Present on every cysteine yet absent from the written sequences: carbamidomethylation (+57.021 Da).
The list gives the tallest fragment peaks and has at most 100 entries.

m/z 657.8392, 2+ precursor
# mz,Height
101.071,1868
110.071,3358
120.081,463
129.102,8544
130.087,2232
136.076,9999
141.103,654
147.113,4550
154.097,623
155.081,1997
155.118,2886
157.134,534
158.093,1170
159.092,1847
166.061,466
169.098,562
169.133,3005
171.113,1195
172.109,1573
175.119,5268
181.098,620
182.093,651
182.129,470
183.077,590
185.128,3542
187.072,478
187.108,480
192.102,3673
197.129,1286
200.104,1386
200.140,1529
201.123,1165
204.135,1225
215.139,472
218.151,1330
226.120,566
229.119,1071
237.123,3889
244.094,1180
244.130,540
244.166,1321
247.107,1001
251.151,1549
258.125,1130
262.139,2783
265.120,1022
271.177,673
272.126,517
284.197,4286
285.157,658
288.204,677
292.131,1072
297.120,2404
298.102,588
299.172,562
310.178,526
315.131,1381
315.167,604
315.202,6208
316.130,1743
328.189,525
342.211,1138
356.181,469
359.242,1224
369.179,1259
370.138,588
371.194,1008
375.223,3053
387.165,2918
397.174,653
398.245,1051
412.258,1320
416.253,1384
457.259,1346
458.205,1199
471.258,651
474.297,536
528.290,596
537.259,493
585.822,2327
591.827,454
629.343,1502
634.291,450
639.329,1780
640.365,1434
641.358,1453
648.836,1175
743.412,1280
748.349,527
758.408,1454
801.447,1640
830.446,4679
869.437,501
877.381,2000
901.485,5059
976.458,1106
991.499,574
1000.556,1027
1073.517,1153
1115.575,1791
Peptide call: QADVASGVNIQGR 99%
Mods: none; Chemical formula: C53H91N19O20; Calculated monoisotopic mass: 1313.6688 Da; Bonds covered: 6 of 12; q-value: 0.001; Taxon: Neurospora crassa; Termini: one end was not made by the enzyme
Marked peaks: y1 +R = 175.119; y7 = 743.412; y8 +S = 830.446; y9 +A = 901.485; y10 +V = 1000.556; y11 +D = 1115.575; b2 +QA = 200.104; b3 +D = 315.131; y1-NH3 = 158.093; b2-H2O = 182.093; b2-NH3 = 183.077; b3-H2O = 297.120; b3-NH3 = 298.102; b4-NH3 = 397.174; a1 = 101.071; a2 = 172.109; precursor-H2O²⁺ = 648.836

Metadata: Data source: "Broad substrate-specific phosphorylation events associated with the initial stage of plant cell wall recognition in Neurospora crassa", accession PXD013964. Organism: Neurospora crassa. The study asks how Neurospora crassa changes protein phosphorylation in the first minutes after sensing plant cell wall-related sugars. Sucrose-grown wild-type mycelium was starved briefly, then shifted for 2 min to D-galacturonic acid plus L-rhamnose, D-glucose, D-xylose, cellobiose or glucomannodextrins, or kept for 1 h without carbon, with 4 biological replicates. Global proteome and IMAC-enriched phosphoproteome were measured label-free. Proteins were proteolysed with trypsin. Measured on Q Exactive.